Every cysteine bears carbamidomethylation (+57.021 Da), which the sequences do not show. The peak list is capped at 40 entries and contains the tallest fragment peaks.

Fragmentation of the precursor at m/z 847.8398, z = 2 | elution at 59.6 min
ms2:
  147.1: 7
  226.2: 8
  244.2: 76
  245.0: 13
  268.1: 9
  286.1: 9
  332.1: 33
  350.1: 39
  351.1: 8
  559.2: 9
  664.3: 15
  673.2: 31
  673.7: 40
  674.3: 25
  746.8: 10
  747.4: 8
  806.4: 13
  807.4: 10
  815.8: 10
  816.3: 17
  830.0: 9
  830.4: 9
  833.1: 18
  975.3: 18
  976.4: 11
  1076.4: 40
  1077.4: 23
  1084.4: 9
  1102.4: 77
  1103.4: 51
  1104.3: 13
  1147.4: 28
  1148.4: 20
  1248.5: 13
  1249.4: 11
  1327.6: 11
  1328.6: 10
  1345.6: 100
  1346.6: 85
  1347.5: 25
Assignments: y1 +K at 147.1; y2 +P at 244.2; y5 +EAD at 559.2; y6 +D at 674.3; y9 +EGD at 975.3; y10 +T at 1076.4; y11 +A at 1147.4; y12 +T at 1248.5; y13 +P at 1345.6; y13++ at 673.7; y14++ +M(ox) at 746.8; b3 +DSM(ox) at 350.1; y2-H2O at 226.2; y13-H2O at 1327.6; y13-H2O++ at 664.3; b3-H2O at 332.1; b3 M+1 at 351.1; y9 M+1 at 976.4; y10 M+1 at 1077.4; y11 M+1 at 1148.4; y12 M+1 at 1249.4; y13 M+1 at 1346.6
Peptide: DSM(ox)PTATEGDDEADPK
Conf.: 99%
Modified residues: oxidation on M3
Molecular formula: C66H103N17O33S
Calculated mass: 1693.6625 Da
Error: +1.5 ppm
Protein's organism: Mus musculus
Precursor neutral mass: 1693.665 Da
Order not fixed by the main ion series: D1-S2, E8-D10, E12-D14

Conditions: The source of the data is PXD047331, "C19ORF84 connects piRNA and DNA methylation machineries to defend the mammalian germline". The sample was prepared from Mus musculus. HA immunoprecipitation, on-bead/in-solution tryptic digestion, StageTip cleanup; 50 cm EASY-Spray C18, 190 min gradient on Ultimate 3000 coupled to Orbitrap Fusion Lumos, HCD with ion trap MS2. Digestion was done with trypsin. Recorded with HCD fragmentation (instrument: Orbitrap Fusion Lumos). Fragment masses are of low resolution, good to about 0.5 m/z.